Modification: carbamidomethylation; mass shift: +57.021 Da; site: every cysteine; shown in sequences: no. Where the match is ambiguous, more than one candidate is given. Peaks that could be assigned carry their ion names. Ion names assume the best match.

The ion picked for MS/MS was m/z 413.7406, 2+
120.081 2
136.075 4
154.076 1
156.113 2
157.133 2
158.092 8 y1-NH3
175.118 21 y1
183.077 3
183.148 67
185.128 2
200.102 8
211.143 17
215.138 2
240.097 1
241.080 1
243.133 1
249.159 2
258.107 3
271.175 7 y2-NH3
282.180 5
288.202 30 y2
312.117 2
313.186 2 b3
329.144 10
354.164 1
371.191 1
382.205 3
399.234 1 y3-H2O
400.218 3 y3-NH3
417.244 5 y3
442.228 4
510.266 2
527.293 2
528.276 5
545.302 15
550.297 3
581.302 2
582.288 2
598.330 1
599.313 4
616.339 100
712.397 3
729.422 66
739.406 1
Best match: KSPPELR
How sure: 85%
Modified residues: none | Bond coverage: 4 of 6 | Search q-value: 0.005 | Source protein: NADH-cytochrome b5 reductase 1 (Cyb5r1, Q9DB73) | Observed mass: 825.467 Da

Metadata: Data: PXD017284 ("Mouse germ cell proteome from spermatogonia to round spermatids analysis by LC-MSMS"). Sample organism: Mus musculus. The sample: material: male germ cells; fraction: fraction 3. The digesting enzyme was trypsin. These are HCD spectra acquired on Q Exactive HF.